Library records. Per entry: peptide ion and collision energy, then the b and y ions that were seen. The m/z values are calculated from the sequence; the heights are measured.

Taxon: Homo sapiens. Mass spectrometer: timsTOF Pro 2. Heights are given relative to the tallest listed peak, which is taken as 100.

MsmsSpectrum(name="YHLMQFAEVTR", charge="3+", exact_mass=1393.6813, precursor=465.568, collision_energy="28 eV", peak_mz=np.array([276.167, 301.130, 375.235, 414.214, 504.278, 545.254, 547.787, 575.315, 673.313, 722.383, 820.381, 850.442, 891.418]), height=np.array([62, 51, 100, 72, 90, 44, 27, 48, 49, 69, 36, 31, 37]), assignment=["y2", "b2", "y3", "b3", "y4", "b4", "y9(2+)", "y5", "b5", "y6", "b6", "y7", "b7"])

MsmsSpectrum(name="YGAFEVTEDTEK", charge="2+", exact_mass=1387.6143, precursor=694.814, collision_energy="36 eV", peak_mz=np.array([221.092, 292.129, 377.203, 439.198, 492.230, 568.240, 621.273, 667.309, 722.320, 768.356, 821.389, 950.431, 1097.500, 1168.537, 1225.558]), height=np.array([21, 18, 10, 21, 29, 16, 19, 15, 15, 18, 100, 74, 16, 29, 28]), assignment=["b2", "b3", "y3", "b4", "y4", "b5", "y5", "b6", "y6", "b7", "y7", "y8", "y9", "y10", "y11"])

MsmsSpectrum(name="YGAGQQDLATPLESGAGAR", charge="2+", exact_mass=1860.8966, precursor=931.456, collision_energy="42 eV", peak_mz=np.array([720.295, 833.379, 857.448, 1005.464, 1029.532, 1385.702]), height=np.array([49, 46, 100, 51, 100, 64]), assignment=["b7", "b8", "y9", "b10", "y11", "y14"])

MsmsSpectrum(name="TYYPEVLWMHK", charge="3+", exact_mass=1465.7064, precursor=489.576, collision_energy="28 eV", peak_mz=np.array([265.118, 284.172, 415.212, 428.182, 520.273, 525.234, 601.292, 601.805, 654.277, 714.376, 813.444, 942.487, 1039.539]), height=np.array([100, 87, 97, 53, 69, 46, 56, 74, 48, 25, 35, 51, 28]), assignment=["b2", "y2", "y3", "b3", "y8(2+)", "b4", "y4", "y9(2+)", "b5", "y5", "y6", "y7", "y8"])

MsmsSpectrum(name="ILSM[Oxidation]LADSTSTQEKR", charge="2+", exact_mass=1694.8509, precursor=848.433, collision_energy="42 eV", peak_mz=np.array([303.214, 432.257, 461.243, 574.327, 645.364, 661.363, 748.395, 760.391, 847.423, 849.442, 936.474, 1051.501, 1122.539, 1235.623, 1393.651]), height=np.array([45, 47, 44, 24, 34, 19, 51, 25, 51, 100, 28, 55, 41, 26, 17]), assignment=["y2", "y3", "b4", "b5", "b6", "y5", "y6", "b7", "b8", "y7", "y8", "y9", "y10", "y11", "b13"])

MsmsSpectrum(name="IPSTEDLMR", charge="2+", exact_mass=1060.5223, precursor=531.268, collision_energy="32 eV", peak_mz=np.array([298.176, 419.243, 528.266, 534.270, 643.293, 663.313, 764.361, 851.393, 948.445]), height=np.array([24, 34, 26, 48, 19, 16, 16, 100, 23]), assignment=["b3", "y3", "b5", "y4", "b6", "y5", "y6", "y7", "y8"])

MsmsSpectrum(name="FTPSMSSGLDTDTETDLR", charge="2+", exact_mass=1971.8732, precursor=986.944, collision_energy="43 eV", peak_mz=np.array([249.123, 504.278, 651.281, 734.368, 738.313, 795.334, 849.395, 950.443, 1065.469, 1235.575, 1322.607, 1409.639]), height=np.array([100, 79, 37, 70, 40, 47, 47, 55, 38, 37, 85, 6]), assignment=["b2", "y4", "b6", "y6", "b7", "b8", "y7", "y8", "y9", "y11", "y12", "y13"])

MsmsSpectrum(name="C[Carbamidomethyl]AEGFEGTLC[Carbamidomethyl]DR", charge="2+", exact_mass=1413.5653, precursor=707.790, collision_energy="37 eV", peak_mz=np.array([232.075, 290.146, 361.118, 418.139, 450.177, 563.261, 565.208, 664.308, 694.250, 721.330, 751.272, 850.372, 852.319, 997.441, 1054.462, 1183.505, 1254.542]), height=np.array([26, 33, 54, 33, 58, 20, 17, 28, 12, 100, 10, 41, 13, 34, 25, 51, 14]), assignment=["b2", "y2", "b3", "b4", "y3", "y4", "b5", "y5", "b6", "y6", "b7", "y7", "b8", "y8", "y9", "y10", "y11"])

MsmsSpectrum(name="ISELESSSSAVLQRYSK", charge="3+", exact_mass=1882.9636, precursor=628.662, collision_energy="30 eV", peak_mz=np.array([330.166, 443.250, 526.298, 721.368, 777.910, 833.389, 842.431]), height=np.array([56, 82, 65, 85, 100, 58, 76]), assignment=["b3", "b4", "y9(2+)", "y13(2+)", "y14(2+)", "b8", "y15(2+)"])